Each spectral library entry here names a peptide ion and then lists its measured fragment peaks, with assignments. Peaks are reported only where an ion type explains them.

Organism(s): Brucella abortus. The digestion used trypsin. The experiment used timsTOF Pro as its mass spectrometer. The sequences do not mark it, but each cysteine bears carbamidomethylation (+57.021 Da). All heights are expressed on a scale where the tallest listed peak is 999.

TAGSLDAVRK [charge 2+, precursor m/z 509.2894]
230.115   85 b3; 351.222   91 y6++
402.283   90 y3; 423.244   182 y8++
458.767   97 y9++; 588.346   237 y5
701.430   202 y6; 788.461   103 y7
845.485   999 y8; 916.526   131 y9
Estimated probability: 99%

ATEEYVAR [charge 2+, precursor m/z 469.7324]
246.156   61 y2; 284.123   26 b3-H2O
328.202   101 y3-NH3; 345.223   267 y3
404.147   42 EEY-H2O internal; 422.155   51 EEY internal
461.224   59 precursor-NH3++; 508.288   879 y4
619.317   291 y5-H2O; 637.334   937 y5
748.362   151 y6-H2O; 766.370   999 y6
850.393   27 y7-NH3; 867.425   145 y7
Estimated probability: 99%

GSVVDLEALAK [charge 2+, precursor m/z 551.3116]
315.203   94 a4; 331.233   34 y3
343.202   42 b4; 402.268   156 y4
531.317   240 y5; 626.384   37 y6-H2O
644.396   449 y6; 700.361   25 b7
741.424   31 y7-H2O; 742.400   47 y7-NH3
753.381   36 b8-H2O; 759.423   999 y7
858.496   876 y8; 957.574   48 y9
Estimated probability: 99%

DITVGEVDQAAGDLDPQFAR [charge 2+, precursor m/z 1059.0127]
286.138   119 VGE internal; 330.161   145 b3
411.222   42 b4-H2O; 429.234   55 b4
486.264   196 b5; 615.295   265 b6
618.334   999 y5; 714.368   228 b7
733.362   353 y6; 811.387   54 b8-H2O
846.433   57 y7; 939.453   63 b9-H2O
957.464   43 b9; 1001.505   62 y19++
1018.497   280 y9; 1028.499   239 b10
1071.519   59 y10-H2O; 1089.539   223 y10
1099.527   115 b11; 1160.571   126 y11
1271.564   51 b13; 1403.663   88 y13
1502.714   95 y14; 1888.911   105 y18
Estimated probability: 99%

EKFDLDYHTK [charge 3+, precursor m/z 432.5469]
252.107   113 b4-NH3++; 367.209   306 y3-H2O
385.213   285 y3; 387.204   190 b3-H2O
502.230   999 b4-H2O; 529.237   109 LDYH internal
530.272   184 y4-H2O; 548.278   409 y4
645.303   255 y5-H2O; 663.303   340 y5
758.385   167 y6-H2O; 776.380   111 y6
891.420   516 y7; 911.407   150 b7
1038.478   336 y8
Estimated probability: 99%